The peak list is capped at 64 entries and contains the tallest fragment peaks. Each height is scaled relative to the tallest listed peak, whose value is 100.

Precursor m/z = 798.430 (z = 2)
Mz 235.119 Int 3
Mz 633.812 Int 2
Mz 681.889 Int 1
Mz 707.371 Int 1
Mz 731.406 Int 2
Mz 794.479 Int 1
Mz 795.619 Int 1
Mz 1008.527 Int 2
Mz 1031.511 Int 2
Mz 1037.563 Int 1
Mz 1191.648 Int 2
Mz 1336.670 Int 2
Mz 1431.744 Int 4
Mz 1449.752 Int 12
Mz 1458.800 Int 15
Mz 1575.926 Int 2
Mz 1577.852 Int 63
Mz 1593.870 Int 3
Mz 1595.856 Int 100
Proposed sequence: HPAVGPIQAHQEALK
Match confidence: 99%
Modifications: none | Elemental formula: C71H114N22O20 | Calculated mass: 1594.8580 Da | Intensity explained: 65% | Backbone bonds with an ion: 7 of 14 | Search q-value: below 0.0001 | Observed mass: 1594.845 Da | Order not fixed by the main ion series: A3-V4, G5-P6, I7-H10, Q11-A13
Matched peaks: 1595.856 p+ | 1458.800 y14+ | 1449.752 b14+ | 1431.744 b14-H2O+ | 235.119 b2+ | 1336.670 b13+ | 1191.648 y11+ | 1008.527 b10+ | 707.371 y6-H2O+ | 1037.563 y9+

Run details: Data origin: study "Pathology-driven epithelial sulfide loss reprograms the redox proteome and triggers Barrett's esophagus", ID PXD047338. Origin (species): Homo sapiens. Biopsies lysed in HEN buffer with NBF-Cl; persulfidated proteins enriched (dimedone-based switch) or total proteome after methanol/chloroform precipitation; trypsin digestion, HLB desalting; nanoLC C18 gradient, timsTOF Pro 2 PASEF DDA; PEAKS Online. Recorded for this sample: material: esophageal biopsy. Digestion: trypsin. Instrument of acquisition: timsTOF Pro 2.